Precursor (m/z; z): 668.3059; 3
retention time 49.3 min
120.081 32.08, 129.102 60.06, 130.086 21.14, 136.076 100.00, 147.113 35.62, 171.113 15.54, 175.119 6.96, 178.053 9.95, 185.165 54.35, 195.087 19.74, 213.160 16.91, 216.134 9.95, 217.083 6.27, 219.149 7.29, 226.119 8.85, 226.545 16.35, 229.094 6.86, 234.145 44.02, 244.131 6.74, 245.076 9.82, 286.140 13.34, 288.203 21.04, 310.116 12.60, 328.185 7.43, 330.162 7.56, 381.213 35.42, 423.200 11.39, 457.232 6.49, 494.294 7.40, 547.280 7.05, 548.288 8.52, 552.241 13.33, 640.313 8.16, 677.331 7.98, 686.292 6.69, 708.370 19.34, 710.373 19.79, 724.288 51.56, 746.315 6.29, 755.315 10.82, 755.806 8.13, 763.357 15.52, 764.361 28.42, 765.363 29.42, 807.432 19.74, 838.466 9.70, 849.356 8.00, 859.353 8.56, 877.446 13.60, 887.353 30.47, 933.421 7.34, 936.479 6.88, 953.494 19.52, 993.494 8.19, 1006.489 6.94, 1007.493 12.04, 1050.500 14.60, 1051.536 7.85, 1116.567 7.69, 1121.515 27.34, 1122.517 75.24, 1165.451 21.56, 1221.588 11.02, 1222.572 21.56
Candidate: HGDLEGDYYDKSEIFSK - 0.99
Modifications: none | Calculated mass: 2001.8956 Da | Explained intensity: 52% | Cleavages seen: 14 of 16 | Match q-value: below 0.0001 | Source protein: Diguanylate cyclase (GGDEF) domain-containing protein (Ferpe_1152, H9UCK9) | Organism: Fervidobacterium pennivorans | Measured neutral mass: 2001.896 Da
Fragment ions: 120.081 imm(F) | 129.102 y1-H2O | 130.086 y1-NH3 | 136.076 imm(Y) | 147.113 y1 | 195.087 b2 | 216.134 y2-H2O | 217.083 int. SE | 234.145 y2 | 244.131 int. DK | 286.140 int. GDL | 310.116 b3 | 381.213 y3 | 423.200 b4 | 494.294 y4 | 552.241 b5 | 640.313 y10²⁺ | 710.373 y6 | 724.288 b7 | 755.315 b13²⁺ | 838.466 y7 | 859.353 a8 | 887.353 b8 | 933.421 y16²⁺ | 953.494 y8 | 1116.567 y9 | 1165.451 b10
Likely also present: IVDELSEGSDLR (2+, m/z 666.83): 175.119 y1 | 213.160 b2 | 288.203 y2 | 328.185 b3 | 457.232 b4 | 547.280 y5 | 763.357 y7

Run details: Organism: Fervidobacterium pennivorans DSM 9078. The sample: strain: DSM 9078; genome: CP003260. Peptides were generated by digestion with trypsin. The instrument was Orbitrap Exploris 480.